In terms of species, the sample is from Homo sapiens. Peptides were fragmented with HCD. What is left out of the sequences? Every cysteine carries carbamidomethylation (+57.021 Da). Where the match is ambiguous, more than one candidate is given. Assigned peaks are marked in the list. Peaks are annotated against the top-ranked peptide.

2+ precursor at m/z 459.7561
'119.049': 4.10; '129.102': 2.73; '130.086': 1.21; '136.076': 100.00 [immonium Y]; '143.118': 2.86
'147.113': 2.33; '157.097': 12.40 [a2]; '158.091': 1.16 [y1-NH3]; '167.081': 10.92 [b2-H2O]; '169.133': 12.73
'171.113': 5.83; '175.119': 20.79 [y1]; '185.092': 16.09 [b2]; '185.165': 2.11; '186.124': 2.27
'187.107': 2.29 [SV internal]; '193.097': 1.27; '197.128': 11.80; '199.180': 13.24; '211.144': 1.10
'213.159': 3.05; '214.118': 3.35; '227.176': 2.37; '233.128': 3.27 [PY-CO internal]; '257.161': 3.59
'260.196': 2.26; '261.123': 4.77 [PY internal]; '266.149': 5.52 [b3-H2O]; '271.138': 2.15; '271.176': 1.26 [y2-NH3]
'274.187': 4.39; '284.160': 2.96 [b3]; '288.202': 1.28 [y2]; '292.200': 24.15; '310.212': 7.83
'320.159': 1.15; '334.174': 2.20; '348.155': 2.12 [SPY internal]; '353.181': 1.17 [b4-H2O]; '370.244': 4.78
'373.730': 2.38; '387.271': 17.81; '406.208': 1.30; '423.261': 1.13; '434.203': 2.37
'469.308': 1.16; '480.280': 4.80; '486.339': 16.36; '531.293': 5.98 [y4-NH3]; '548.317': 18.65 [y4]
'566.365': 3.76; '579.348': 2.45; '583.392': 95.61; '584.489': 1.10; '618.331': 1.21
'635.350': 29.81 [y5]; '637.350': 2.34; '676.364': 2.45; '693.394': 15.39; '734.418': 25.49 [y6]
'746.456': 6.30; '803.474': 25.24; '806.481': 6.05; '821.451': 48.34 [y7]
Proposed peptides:
- PSVSPYLR (confidence 0.99)
Modified residues: none | Formula: C42H67N11O12 | Backbone bonds with an ion: 6 of 7 | Source protein: Beta-1,4-galactosyltransferase 4 (B4GALT4, O60513) | Taxon: Homo sapiens | Stretches of unproven order: P5-Y6